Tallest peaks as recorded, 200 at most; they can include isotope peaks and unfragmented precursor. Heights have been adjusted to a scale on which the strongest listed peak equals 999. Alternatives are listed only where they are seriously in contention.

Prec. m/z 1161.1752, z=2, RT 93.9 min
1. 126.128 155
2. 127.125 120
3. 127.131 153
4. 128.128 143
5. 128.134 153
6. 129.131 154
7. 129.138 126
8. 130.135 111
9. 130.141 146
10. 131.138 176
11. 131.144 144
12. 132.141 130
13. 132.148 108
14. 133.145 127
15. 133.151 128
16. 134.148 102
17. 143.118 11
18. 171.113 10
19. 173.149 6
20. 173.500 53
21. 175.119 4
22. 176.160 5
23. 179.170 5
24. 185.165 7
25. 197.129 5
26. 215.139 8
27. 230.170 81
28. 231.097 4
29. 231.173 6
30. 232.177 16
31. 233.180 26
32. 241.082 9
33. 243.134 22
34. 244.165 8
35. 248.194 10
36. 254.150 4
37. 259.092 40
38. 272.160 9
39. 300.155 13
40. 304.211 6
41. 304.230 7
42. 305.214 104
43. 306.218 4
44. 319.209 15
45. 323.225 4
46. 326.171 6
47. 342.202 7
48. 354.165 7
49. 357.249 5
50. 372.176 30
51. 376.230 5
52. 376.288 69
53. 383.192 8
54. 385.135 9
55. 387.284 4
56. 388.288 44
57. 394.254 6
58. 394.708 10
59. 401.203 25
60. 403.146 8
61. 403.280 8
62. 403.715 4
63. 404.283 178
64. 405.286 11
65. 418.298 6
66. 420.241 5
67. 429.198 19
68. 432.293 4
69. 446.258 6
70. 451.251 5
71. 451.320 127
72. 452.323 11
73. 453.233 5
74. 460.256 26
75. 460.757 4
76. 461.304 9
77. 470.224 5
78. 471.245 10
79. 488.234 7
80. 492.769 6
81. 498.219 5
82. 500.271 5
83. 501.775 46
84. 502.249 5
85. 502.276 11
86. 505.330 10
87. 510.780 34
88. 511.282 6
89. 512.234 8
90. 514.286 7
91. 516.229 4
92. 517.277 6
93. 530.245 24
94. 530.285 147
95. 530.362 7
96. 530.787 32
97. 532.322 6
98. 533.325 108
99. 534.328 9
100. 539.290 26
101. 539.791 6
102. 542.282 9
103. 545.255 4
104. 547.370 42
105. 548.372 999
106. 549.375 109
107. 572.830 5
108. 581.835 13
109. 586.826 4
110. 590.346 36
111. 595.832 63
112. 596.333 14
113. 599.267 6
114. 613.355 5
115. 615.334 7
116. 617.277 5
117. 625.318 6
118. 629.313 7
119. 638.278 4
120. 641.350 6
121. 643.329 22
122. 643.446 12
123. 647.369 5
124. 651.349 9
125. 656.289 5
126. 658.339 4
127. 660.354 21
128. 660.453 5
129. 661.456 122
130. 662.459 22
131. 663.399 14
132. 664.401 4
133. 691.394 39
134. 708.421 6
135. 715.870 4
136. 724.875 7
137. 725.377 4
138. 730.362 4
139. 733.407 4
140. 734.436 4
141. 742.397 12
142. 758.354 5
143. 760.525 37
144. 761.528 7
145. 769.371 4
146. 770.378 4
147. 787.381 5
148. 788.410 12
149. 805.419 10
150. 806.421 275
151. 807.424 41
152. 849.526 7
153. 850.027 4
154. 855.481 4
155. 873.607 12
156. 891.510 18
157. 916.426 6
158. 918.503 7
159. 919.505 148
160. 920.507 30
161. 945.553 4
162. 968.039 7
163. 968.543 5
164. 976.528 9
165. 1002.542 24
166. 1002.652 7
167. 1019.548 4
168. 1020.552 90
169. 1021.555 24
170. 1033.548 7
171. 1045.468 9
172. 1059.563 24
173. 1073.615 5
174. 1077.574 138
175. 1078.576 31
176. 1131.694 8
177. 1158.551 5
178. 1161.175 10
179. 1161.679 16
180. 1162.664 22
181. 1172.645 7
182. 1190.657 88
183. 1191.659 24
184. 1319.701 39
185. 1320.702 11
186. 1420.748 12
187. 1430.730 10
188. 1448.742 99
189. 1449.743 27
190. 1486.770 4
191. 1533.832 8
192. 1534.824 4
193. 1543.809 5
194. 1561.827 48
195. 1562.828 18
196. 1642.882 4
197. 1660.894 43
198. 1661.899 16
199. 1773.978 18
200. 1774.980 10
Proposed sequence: [+304.2071]-VEGTDITGIEEIVIPK[+304.2071] [99%]
Molecular formula: C92[13C]14H179N19[15N]4O33 | Theoretical neutral mass: 2320.3387 Da | Intensity explained: 82% | Bonds covered: 15 of 15 | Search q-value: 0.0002 | Source protein: Small ribosomal subunit protein mS39 (Ptcd3, A0A8I6ANU2) | Residues: 71-86 | Stretches of unproven order: none
Fragment assignments: 126.128 is reporter | 127.125 is reporter | 127.131 is reporter | 128.128 is reporter | 128.134 is reporter | 129.131 is reporter | 129.138 is reporter | 130.135 is reporter | 130.141 is reporter | 131.138 is reporter | 131.144 is reporter | 132.141 is reporter | 132.148 is reporter | 133.145 is reporter | 133.151 is reporter | 134.148 is reporter | 143.118 is GI-28 internal | 171.113 is GI internal | 197.129 is IT-18 internal | 215.139 is IT internal | 231.097 is EE-28 internal | 241.082 is EE-18 internal | 243.134 is IE internal | 254.150 is ITG-18 internal | 259.092 is EE internal | 272.160 is ITG internal | 300.155 is GIE internal | 305.214 is cleaved tag | 306.218 is cleaved tag isotope | 342.202 is EIV internal | 354.165 is IEE-18 internal | 372.176 is IEE internal | 376.288 is a(1) | 401.203 is TGIE internal | 403.146 is EGTD internal | 404.283 is b(1) | 405.286 is b(1) isotope | 429.198 is GIEE internal | 451.320 is y(1) | 452.323 is y(1) isotope | 471.245 is EEIV internal | 505.330 is a(2) | 530.362 is y(2)-18 | 533.325 is b(2) | 534.328 is b(2) isotope | 548.372 is y(2) | 549.375 is y(2) isotope | 590.346 is b(3) | 643.446 is y(3)-18 | 661.456 is y(3) | 662.459 is y(3) isotope | 663.399 is a(4) | 664.401 is a(4) isotope | 691.394 is b(4) | 760.525 is y(4) | 761.528 is y(4) isotope | 788.410 is b(5)-18 | 806.421 is b(5) | 807.424 is b(5) isotope | 873.607 is y(5) | 891.510 is a(6) | 919.505 is b(6) | 920.507 is b(6) isotope | 1002.542 is b(7)-18 | 1002.652 is y(6) | 1020.552 is b(7) | 1021.555 is b(7) isotope | 1059.563 is b(8)-18 | 1077.574 is b(8) | 1078.576 is b(8) isotope | 1131.694 is y(7) | 1161.175 is parent^2+ | 1161.679 is parent^2+ isotope | 1162.664 is a(9) | 1172.645 is b(9)-18 | 1190.657 is b(9) | 1191.659 is b(9) isotope | 1319.701 is b(10) | 1320.702 is b(10) isotope | 1420.748 is a(11) | 1430.730 is b(11)-18 | 1448.742 is b(11) | 1449.743 is b(11) isotope | 1533.832 is a(12) | 1534.824 is a(12) isotope | 1543.809 is b(12)-18 | 1561.827 is b(12) | 1562.828 is b(12) isotope | 1642.882 is b(13)-18 | 1660.894 is b(13) | 1661.899 is b(13) isotope | 1773.978 is b(14) | 1774.980 is b(14) isotope

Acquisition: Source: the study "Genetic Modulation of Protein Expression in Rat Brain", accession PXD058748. The sample derives from Rattus norvegicus. Sample details: material: whole brain. The digestion used trypsin. These are HCD spectra acquired on Orbitrap Fusion.